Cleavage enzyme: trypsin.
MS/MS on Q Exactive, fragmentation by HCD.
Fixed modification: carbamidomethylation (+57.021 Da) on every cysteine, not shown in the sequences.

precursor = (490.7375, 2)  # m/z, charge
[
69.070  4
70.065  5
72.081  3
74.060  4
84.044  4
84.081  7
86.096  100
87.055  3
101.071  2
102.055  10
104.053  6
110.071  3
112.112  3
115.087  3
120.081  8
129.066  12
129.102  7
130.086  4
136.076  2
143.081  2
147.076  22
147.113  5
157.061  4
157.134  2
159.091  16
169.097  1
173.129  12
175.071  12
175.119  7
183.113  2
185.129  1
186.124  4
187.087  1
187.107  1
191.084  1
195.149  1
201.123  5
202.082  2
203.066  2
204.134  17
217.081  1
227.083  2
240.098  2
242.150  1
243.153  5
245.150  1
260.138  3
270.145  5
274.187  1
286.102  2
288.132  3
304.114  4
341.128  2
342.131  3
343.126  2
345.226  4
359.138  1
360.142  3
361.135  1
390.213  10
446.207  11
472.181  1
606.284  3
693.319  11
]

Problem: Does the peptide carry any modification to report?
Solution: Negative.

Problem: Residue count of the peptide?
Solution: The peptide has 9 residues.

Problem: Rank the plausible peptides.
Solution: SSISDTWGK (0.99)

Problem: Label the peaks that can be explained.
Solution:
* 147.113 = y1 +K
* 204.134 = y2 +G
* 390.213 = y3 +W
* 606.284 = y5 +DT
* 693.319 = y6 +S
* 175.071 = b2 +SS
* 129.102 = y1-H2O
* 130.086 = y1-NH3
* 186.124 = y2-H2O
* 187.107 = y2-NH3
* 157.061 = b2-H2O
* 270.145 = b3-H2O
* 147.076 = a2
* 173.129 = int(SI-CO)
* 183.113 = int(SI-H2O)
* 201.123 = int(SI)
* 203.066 = int(SD)
* 217.081 = int(DT)
* 260.138 = int(TW-CO)
* 286.102 = int(SDT-H2O)
* 288.132 = int(TW)
* 304.114 = int(SDT)
* 74.060 = Imm-T
* 84.081 = Imm-K-NH3
* 86.096 = Imm-L/I
* 159.091 = Imm-W

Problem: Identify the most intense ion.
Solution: The identity of the m/z 86.096 peak is Imm-L/I: the immonium ion of leucine or isoleucine.

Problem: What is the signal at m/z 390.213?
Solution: What appears at m/z 390.213 is y3, namely the last 3 residues (WGK), charge 1+.

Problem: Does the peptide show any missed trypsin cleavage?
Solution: Missed cleavages: none.

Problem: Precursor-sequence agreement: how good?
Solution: The calculated m/z comes out at 490.7378, for an error of -0.6 ppm.